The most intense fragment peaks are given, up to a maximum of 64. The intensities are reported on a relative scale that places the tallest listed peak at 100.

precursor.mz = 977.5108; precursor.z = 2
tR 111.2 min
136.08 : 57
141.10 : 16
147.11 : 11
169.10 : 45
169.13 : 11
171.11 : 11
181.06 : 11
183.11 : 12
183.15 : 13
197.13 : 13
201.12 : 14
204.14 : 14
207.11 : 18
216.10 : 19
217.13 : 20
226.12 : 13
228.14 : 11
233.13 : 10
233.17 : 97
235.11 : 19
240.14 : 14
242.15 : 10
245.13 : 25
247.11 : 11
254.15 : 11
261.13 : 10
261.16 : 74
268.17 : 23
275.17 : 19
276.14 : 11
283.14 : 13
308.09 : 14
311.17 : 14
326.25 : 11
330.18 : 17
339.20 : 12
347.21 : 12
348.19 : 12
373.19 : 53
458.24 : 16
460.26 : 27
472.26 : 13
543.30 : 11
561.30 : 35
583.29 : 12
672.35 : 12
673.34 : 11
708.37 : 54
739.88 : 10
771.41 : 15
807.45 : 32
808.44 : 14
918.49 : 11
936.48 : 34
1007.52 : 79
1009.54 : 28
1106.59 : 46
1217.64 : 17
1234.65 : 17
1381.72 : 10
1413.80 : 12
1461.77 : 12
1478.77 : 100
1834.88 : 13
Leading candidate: FLSQPFQVAEVFTGQAGK 99%
PTMs: none
Calculated monoisotopic mass: 1952.9996 Da
Mass error: +3.8 ppm
Matched intensity: 65%
Bonds covered: 15 of 17
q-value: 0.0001
Neutral mass: 1953.007 Da
Interpreted peaks:
147.11 y1
171.11 internal-VA
183.11 internal-LS-H2O
201.12 internal-LS
204.14 y2
216.10 internal-SQ
217.13 internal-PF-CO
226.12 internal-QP
228.14 internal-QV
233.17 a2
245.13 internal-PF
261.16 b2
275.17 y3
276.14 internal-FQ
330.18 b3-H2O
348.19 b3
373.19 internal-QPF
458.24 b4-H2O
460.26 y5
472.26 internal-PFQV
543.30 y6-H2O
561.30 y6
708.37 y7
739.88 y14^2+
807.45 y8
936.48 y9
1007.52 y10
1106.59 y11
1217.64 y12-NH3
1234.65 y12
1381.72 y13
1478.77 y14

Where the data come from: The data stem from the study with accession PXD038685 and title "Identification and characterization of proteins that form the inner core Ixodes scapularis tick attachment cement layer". Organisms in this study: Ixodes scapularis and Oryctolagus cuniculus. The sample: extract: urea protein extract, trypsin digest. Digestion enzyme: trypsin. Run on Q Exactive HF.